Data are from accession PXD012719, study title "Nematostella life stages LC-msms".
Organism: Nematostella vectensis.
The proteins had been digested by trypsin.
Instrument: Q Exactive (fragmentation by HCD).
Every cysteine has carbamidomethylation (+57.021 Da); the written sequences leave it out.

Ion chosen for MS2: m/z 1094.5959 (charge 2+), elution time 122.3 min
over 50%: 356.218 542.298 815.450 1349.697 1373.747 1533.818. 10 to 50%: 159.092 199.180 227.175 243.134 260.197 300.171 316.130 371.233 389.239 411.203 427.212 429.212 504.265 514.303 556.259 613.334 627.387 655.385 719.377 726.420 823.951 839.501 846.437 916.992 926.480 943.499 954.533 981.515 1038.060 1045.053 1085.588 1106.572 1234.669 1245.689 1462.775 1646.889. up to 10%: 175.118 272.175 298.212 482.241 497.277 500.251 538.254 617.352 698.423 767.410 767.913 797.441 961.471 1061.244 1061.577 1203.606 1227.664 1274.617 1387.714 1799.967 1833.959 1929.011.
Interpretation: ILEWLALDKYQPTIDEIK
Conf.: confident, 99%
Mods: none; Elemental formula: C103H162N22O30; Calculated monoisotopic mass: 2187.1827 Da; Neutral mass: 2187.177 Da; Order not fixed by the main ion series: P12-T13, I17-K18
Ion assignments: imm(W) (159.092) | a2 (199.180) | b2 (227.175) | internal-LE (243.134) | y2 (260.197) | internal-WL-CO (272.175) | internal-LAL (298.212) | internal-WL (300.171) | internal-EW (316.130) | b3 (356.218) | y3-H2O (371.233) | y3 (389.239) | internal-LEW-H2O (411.203) | internal-LEW (429.212) | internal-EWLA (500.251) | y4 (504.265) | a4 (514.303) | b4 (542.298) | internal-PTIDE (556.259) | y5 (617.352) | a5 (627.387) | b5 (655.385) | a6 (698.423) | b6 (726.420) | y13(2+) (767.410) | y13(2+)+i (767.913) | y7-H2O (797.441) | y7 (815.450) | y14(2+) (823.951) | b7 (839.501) | y15(2+) (916.992) | y8-NH3 (926.480) | y8 (943.499) | b8 (954.533) | y16(2+) (981.515) | y17(2+) (1038.060) | precursor-H2O(2+) (1085.588) | y9 (1106.572) | b10-H2O (1227.664) | y10 (1234.669) | b10 (1245.689) | y11 (1349.697) | b11 (1373.747) | y12 (1462.775) | y13 (1533.818) | y14 (1646.889) | b15 (1799.967) | b16 (1929.011)